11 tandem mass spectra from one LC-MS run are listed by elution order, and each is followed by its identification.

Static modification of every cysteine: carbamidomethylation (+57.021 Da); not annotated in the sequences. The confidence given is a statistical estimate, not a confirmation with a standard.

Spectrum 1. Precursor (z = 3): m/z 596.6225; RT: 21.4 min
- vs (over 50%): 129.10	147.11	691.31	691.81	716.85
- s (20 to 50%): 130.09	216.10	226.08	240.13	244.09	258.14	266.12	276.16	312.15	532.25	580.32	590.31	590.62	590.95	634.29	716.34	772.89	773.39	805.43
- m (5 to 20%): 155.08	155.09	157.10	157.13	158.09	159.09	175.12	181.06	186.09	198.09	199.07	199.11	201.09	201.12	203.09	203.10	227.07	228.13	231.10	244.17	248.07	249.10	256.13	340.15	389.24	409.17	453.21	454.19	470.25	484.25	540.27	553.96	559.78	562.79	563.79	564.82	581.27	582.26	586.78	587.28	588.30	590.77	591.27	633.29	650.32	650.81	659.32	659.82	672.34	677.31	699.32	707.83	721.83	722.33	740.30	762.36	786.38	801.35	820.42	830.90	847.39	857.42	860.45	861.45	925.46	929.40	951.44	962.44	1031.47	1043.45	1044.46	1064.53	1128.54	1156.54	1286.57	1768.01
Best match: QDINQARAEGDSNIEK
Conf.: confident, 99%
Source protein: Keratin, type II cytoskeletal 8 (LOC115577207, A0A671WU88)
Position in protein: 279-294
Taxon: Sparus aurata
Peak assignments: 147.11 = y1+ +K | 276.16 = y2+ +E | 389.24 = y3+ +I | 590.31 = y5+ +SN | 762.36 = y7+ +GD | 962.44 = y9+ +AE | 559.78 = y10++ +R | 659.32 = y12++ +QA | 716.34 = y13++ +N | 772.89 = y14++ +I | 244.09 = b2+ +QD | 129.10 = y1-H2O+ | 130.09 = y1-NH3+ | 258.14 = y2-H2O+ | 586.78 = y11-NH3++ | 650.32 = y12-H2O++ | 650.81 = y12-NH3++ | 707.83 = y13-NH3++ | 226.08 = b2-H2O+ | 227.07 = b2-NH3+ | 340.15 = b3-NH3+ | 453.21 = b4-H2O+ | 454.19 = b4-NH3+ | 581.27 = b5-H2O+ | 582.26 = b5-NH3+ | 590.77 = b11-H2O++ | 634.29 = b12-H2O++ | 691.31 = b13-H2O++ | 216.10 = a2+ | 590.62 = parent-H2O+++ | 590.95 = parent-NH3+++ | 201.09 = int. AE | 228.13 = int. IN | 470.25 = int. NQAR | 587.28 = y11-NH3++ M+1 | 591.27 = b11-H2O++ M+1 | 659.82 = y12++ M+1 | 691.81 = b13-H2O++ M+1 | 716.85 = y13++ M+1 | 773.39 = y14++ M+1

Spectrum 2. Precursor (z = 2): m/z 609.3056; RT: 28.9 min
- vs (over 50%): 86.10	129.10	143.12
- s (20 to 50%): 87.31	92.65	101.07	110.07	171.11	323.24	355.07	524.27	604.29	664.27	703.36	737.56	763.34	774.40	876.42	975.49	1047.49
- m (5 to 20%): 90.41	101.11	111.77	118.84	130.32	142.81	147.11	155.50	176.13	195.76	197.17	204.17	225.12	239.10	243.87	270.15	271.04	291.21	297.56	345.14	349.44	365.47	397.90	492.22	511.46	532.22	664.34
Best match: AVSDAAVEAEAGK
Conf.: probable, 90%
Source protein: Large ribosomal subunit protein bL9m (mrpl9, A0A671W1T4)
Position in protein: 430-442
Taxon: Sparus aurata
Peak assignments: 147.11 = y1+ +K | 604.29 = y6+ | 703.36 = y7+ +V | 774.40 = y8+ +A | 1047.49 = y11+ +SDA | 171.11 = b2+ +AV | 129.10 = y1-H2O+ | 143.12 = a2+ | 345.14 = int. SDAA | 101.11 = immonium K

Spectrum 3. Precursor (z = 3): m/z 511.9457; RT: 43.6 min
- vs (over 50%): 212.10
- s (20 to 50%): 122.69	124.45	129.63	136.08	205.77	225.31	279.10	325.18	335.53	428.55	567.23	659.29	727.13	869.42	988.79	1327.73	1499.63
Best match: VQPNIIPIHCTNK
Conf.: probable, 90%
Source protein: Sodium/potassium-transporting ATPase subunit beta (atp1b1b, A0A671U8D8)
Position in protein: 203-215
Taxon: Sparus aurata
Peak assignments: 659.29 = y5+ | 869.42 = y7+ +PI | 325.18 = b3+ +VQP

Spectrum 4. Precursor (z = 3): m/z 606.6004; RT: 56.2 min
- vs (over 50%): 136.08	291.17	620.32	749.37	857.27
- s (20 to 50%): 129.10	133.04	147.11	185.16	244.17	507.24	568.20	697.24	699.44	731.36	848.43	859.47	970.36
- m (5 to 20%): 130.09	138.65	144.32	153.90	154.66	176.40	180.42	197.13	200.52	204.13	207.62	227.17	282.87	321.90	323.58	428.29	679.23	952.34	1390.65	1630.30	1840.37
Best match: EEHGDECLVELTDSGK
Conf.: confident, 99%
Source protein: Myosin-9 (MYH9, A0A671YDP7)
Position in protein: 51-66
Taxon: Sparus aurata
Peak assignments: 147.11 = y1+ +K | 204.13 = y2+ +G | 291.17 = y3+ +S | 507.24 = y5+ +TD | 620.32 = y6+ +L | 749.37 = y7+ +E | 848.43 = y8+ +V | 568.20 = b5+ | 697.24 = b6+ +E | 857.27 = b7+ +C | 970.36 = b8+ +L | 129.10 = y1-H2O+ | 130.09 = y1-NH3+ | 731.36 = y7-H2O+ | 679.23 = b6-H2O+ | 952.34 = b8-H2O+ | 133.04 = immonium C(cam)

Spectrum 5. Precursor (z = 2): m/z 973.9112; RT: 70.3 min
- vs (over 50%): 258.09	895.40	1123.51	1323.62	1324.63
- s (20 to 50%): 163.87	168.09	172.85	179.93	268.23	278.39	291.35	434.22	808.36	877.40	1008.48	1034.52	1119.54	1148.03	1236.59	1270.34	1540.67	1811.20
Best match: GSMMGCSIDISSSAESEAK
Conf.: probable, 90%
Source protein: Calpain 9 (CAPN9, A0A671TLG5)
Position in protein: 223-241
Taxon: Sparus aurata
Peak assignments: 434.22 = y4+ | 808.36 = y8+ | 895.40 = y9+ +S | 1008.48 = y10+ +I | 1123.51 = y11+ +D | 1236.59 = y12+ +I | 1323.62 = y13+ +S | 1540.67 = y15+ +GC | 877.40 = y9-H2O+ | 258.09 = b3-H2O+ | 1324.63 = y13+ M+1

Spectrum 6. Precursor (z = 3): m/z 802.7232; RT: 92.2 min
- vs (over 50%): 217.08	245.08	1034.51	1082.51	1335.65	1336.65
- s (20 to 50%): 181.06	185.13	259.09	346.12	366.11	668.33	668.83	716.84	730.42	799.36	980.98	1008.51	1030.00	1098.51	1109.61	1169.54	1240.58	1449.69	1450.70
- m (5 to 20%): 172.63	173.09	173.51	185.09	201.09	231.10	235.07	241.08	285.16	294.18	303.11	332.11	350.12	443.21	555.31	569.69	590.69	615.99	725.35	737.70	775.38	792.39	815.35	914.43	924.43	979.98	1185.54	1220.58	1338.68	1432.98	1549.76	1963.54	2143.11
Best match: IAEELGNMVNPETYDNIRAEK
Conf.: probable, 90%
Source protein: Receptor-interacting serine/threonine-protein kinase 3-like (LOC115586810, A0A671YB67)
Position in protein: 483-503
Taxon: Sparus aurata
Peak assignments: 730.42 = y6+ | 1008.51 = y8+ +YD | 1335.65 = y11+ +PET | 668.33 = y11++ | 1449.69 = y12+ +N | 725.35 = y12++ | 185.13 = b2+ +IA | 443.21 = b4+ +EE | 1220.58 = y10-H2O+ | 716.84 = y12-NH3++ | 285.16 = int. LGN | 303.11 = int. GNM | 668.83 = y11++ M+1 | 1336.65 = y11+ M+1 | 1450.70 = y12+ M+1
Probably mixed in: M[Oxidation]SMASPSVGSMFMAR (2+, m/z 803.35): 235.07 = b2+ | 366.11 = b3+ | 799.36 = y7+ | 1082.51 = y10+ | 1169.54 = y11+ | 1240.58 = y12+

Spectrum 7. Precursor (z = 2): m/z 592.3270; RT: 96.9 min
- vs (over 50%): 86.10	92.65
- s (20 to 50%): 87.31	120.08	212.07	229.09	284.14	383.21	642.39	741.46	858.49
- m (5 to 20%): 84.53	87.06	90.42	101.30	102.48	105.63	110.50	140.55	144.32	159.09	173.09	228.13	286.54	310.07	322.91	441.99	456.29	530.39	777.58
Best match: NNDVVPWVLK
Conf.: probable, 90%
Source protein: Ecm29 proteasome adaptor and scaffold (ECPAS, A0A671YEI5)
Position in protein: 931-940
Taxon: Sparus aurata
Peak assignments: 642.39 = y5+ | 741.46 = y6+ +V | 229.09 = b2+ +NN | 212.07 = b2-NH3+ | 87.06 = a1+ | 383.21 = int. VPW | 86.10 = immonium L/I | 159.09 = immonium W

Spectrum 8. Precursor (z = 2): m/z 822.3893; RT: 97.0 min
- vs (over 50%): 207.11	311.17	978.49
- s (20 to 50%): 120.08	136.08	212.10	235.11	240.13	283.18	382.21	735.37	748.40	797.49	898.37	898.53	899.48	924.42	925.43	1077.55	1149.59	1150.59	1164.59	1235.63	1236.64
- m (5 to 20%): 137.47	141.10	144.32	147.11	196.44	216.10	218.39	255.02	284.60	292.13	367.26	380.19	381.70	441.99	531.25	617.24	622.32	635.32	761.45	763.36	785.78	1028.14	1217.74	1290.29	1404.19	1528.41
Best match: SFMESGGTVLSTNWK
Conf.: probable, 90%
Source protein: SGT1 homolog, MIS12 kinetochore complex assembly cochaperone (SUGT1, A0A671WQ40)
Position in protein: 289-303
Taxon: Sparus aurata
Peak assignments: 147.11 = y1+ +K | 635.32 = y5+ | 748.40 = y6+ +L | 1149.59 = y11+ | 235.11 = b2+ +SF | 531.25 = y4-NH3+ | 207.11 = a2+ | 120.08 = immonium F | 1150.59 = y11+ M+1

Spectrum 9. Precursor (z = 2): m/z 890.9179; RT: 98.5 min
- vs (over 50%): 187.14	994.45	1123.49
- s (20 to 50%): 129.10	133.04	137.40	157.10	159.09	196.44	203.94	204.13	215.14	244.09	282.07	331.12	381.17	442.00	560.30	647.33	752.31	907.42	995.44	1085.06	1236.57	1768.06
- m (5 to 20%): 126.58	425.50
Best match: TLQDSIESEMSGNLEK
Conf.: probable, 90%
Source protein: Annexin (anxa3b, A0A671W8I4)
Position in protein: 238-253
Taxon: Sparus aurata
Peak assignments: 560.30 = y5+ | 647.33 = y6+ +S | 907.42 = y8+ +EM | 994.45 = y9+ +S | 1123.49 = y10+ +E | 1236.57 = y11+ +I | 215.14 = b2+ +TL | 129.10 = y1-H2O+ | 187.14 = a2+ | 244.09 = int. QD | 331.12 = int. QDS

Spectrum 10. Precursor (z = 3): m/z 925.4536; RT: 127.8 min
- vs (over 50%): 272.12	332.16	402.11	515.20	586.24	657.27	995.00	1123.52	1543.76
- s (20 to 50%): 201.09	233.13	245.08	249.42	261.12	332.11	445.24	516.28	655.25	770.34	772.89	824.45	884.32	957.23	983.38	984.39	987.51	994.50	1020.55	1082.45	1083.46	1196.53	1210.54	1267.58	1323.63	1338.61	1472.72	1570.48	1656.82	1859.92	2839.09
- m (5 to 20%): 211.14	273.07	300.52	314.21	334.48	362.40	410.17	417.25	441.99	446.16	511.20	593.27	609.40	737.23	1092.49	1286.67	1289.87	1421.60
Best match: AAEATDDIPYAIAADDAIYSKFEVSK
Conf.: probable, 90%
Source protein: Protein disulfide-isomerase (P4HB, A0A671TNP4)
Position in protein: 173-198
Taxon: Sparus aurata
Peak assignments: 824.45 = y7+ | 987.51 = y8+ +Y | 1286.67 = y11+ +DAI | 1472.72 = y13+ +AD | 1543.76 = y14+ +A | 1656.82 = y15+ +I | 994.50 = y18++ +PYA | 272.12 = b3+ +AAE | 995.00 = y18++ M+1

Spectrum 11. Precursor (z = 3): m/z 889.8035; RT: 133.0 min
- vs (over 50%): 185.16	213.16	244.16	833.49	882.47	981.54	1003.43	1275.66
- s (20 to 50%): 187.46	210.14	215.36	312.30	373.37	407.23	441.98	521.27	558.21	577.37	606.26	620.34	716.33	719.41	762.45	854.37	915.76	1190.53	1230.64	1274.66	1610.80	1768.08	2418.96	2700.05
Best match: LVEGILHAPENGWGNVVYVVNYPK
Conf.: probable, 90%
Source protein: TAR DNA-binding protein 43 (TARDBP, A0A671WC67)
Position in protein: 57-80
Taxon: Sparus aurata
Peak assignments: 244.16 = y2+ +PK | 407.23 = y3+ +Y | 521.27 = y4+ +N | 620.34 = y5+ +V | 719.41 = y6+ +V | 882.47 = y7+ +Y | 981.54 = y8+ +V | 213.16 = b2+ +LV | 762.45 = b7+ | 833.49 = b8+ +A | 1230.64 = b12+ | 185.16 = a2+

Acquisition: The sample material stems from Sparus aurata. Skin mucus diluted, solubilised with DTT/EDTA buffer, cleaned up with a 2D clean-up kit, SP3 preparation, trypsin/LysC digestion; nanoLC C18 (50 cm) on Q Exactive, positive DDA top-10 HCD. The sample: material: skin mucus; treatment: hypoxia. The proteins underwent trypsin digestion. Measurements were performed with Q Exactive as the instrument.